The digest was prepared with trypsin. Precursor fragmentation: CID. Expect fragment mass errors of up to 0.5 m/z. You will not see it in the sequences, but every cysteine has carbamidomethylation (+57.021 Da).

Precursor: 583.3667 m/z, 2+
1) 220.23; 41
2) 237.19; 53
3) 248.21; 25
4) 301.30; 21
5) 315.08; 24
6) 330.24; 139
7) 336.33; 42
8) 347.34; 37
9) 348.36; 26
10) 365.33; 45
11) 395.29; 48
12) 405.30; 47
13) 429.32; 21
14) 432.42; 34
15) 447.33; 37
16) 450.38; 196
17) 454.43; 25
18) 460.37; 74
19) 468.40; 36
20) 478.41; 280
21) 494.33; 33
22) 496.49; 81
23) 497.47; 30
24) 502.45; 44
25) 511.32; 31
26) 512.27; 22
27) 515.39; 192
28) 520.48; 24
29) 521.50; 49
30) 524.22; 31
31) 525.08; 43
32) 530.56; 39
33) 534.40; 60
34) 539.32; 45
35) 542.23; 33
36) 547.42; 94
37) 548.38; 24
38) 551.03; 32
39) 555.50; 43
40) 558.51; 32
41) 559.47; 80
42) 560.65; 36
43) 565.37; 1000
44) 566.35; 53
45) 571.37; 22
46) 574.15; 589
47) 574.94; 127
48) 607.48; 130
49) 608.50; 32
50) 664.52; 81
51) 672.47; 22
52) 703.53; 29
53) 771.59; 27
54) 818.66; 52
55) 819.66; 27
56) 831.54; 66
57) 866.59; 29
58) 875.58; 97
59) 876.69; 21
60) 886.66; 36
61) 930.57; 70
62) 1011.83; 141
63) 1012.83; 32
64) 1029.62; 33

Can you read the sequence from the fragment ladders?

The precursor's neutral mass is 1164.719 Da, given m/z 583.3667 and charge 2+.

Reading the y ions from the C-terminus, with water plus a proton (19.018) as the start:
y 348.36: +329.34 = a gap, left open
y 405.30: +56.94 = G
y 502.45: +97.15 = P
y 559.47: +57.02 = G
y 672.47: +113.00 = L/I
y 771.59: +99.12 = V
y 886.66: +115.07 = D
Interval from the last y ion to the full peptide (MH+): 279.07 = a gap, left open

b ions, from the N-terminus, starting at a proton (1.007):
b 395.29: +394.28 = a gap, left open
b 494.33: +99.04 = V
b 607.48: +113.15 = L/I
b 664.52: +57.04 = G
b 818.66: +154.14 = tentatively G + P, order unknown
b 875.58: +56.92 = G
b 1011.83: +136.25 = a gap, left open
MH+ minus water minus the last b ion: 135.89 = a gap, left open

Result: <279.07>DVLGPGG<136.25><135.89>, incomplete where a mass is shown. I and L are not distinguished.

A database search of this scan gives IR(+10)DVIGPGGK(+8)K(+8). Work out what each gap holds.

The gap of 279.07 is IR(+10), calculated 279.193.
The gap of 136.25 is K(+8), calculated 136.109.
The gap of 135.89 is K(+8), calculated 136.109.
Its calculated mass is 1164.719 Da, and the precursor gives 1164.719.

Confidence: 0.99
Interpreted peaks: {"y3-H2O": 330.24, "y3": 348.36, "b3": 395.29, "y4": 405.30, "b4": 494.33, "y5": 502.45, "y6": 559.47, "y6 isotope": 560.65, "precursor-H2O++": 574.15, "b5": 607.48, "b5 isotope": 608.50, "b6": 664.52, "y7": 672.47, "y8": 771.59, "b8": 818.66, "b8 isotope": 819.66, "b9": 875.58, "b9 isotope": 876.69, "y9": 886.66, "b10": 1011.83, "b10 isotope": 1012.83}